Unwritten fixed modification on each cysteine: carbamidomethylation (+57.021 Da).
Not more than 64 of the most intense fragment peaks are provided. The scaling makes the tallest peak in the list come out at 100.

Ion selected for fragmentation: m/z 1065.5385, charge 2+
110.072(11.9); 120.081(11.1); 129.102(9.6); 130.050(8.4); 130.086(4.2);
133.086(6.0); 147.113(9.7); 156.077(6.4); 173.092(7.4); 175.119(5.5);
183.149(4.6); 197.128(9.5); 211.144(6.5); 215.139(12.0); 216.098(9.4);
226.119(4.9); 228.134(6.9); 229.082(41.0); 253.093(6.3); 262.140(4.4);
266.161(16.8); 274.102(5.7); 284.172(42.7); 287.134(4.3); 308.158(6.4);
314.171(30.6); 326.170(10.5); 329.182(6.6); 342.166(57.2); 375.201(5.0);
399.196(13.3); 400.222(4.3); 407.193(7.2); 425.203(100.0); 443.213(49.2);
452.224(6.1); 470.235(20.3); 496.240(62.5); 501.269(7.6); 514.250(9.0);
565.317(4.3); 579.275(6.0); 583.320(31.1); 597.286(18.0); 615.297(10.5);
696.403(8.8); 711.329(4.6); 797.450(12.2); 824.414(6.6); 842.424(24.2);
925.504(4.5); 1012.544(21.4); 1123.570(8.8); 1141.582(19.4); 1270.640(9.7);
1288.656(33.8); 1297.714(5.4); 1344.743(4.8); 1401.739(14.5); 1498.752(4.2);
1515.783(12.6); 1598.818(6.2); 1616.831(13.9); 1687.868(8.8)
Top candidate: [Acetyl]-GELTATNLFESQTILADHK (prob. 99%)
Chemical formula: C93H148N24O33
Calculated mass: 2129.0641 Da
Error: -0.8 ppm
Backbone bonds with an ion: 17 of 18
Measured neutral mass: 2129.062 Da
Stretches of unproven order: G1-E2
Assigned peaks: 110.072 -> Imm-H, 120.081 -> Imm-F, 129.102 -> y1-H2O, 130.086 -> y1-NH3, 147.113 -> y1, 173.092 -> int(TA), 197.128 -> int(LT-H2O), 215.139 -> int(LT), 216.098 -> int(TN), 228.134 -> int(NL), 229.082 -> b2, 253.093 -> int(DH), 266.161 -> y2-H2O, 284.172 -> y2, 287.134 -> int(ATN), 314.171 -> a3, 329.182 -> int(TNL), 342.166 -> b3, 375.201 -> int(NLF), 399.196 -> y3, 400.222 -> int(ATNL), 425.203 -> b4-H2O, 443.213 -> b4, 452.224 -> y4-H2O, 470.235 -> y4, 496.240 -> b5-H2O, 514.250 -> b5, 565.317 -> y5-H2O, 583.320 -> y5, 597.286 -> b6-H2O, 615.297 -> b6, 696.403 -> y6, 711.329 -> b7-H2O, 797.450 -> y7, 824.414 -> b8-H2O, 842.424 -> b8, 925.504 -> y8, 1012.544 -> y9, 1123.570 -> y10-H2O, 1141.582 -> y10, 1270.640 -> y11-H2O, 1288.656 -> y11, 1401.739 -> y12, 1498.752 -> y13-NH3, 1515.783 -> y13, 1598.818 -> y14-H2O, 1616.831 -> y14, 1687.868 -> y15

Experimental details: Organisms in this study: Spodoptera frugiperda and Trichoplusia ni. Recorded for this sample: strain: Sf21; material: cells; extract: tryptic peptides, high pH reversed-phase prefractionated; method: MaxQuant Andromeda peak list, HCD FTMS. Peptides were generated by digestion with trypsin. Processing: isotope clusters collapsed and converted to charge 1; other peaks left as measured.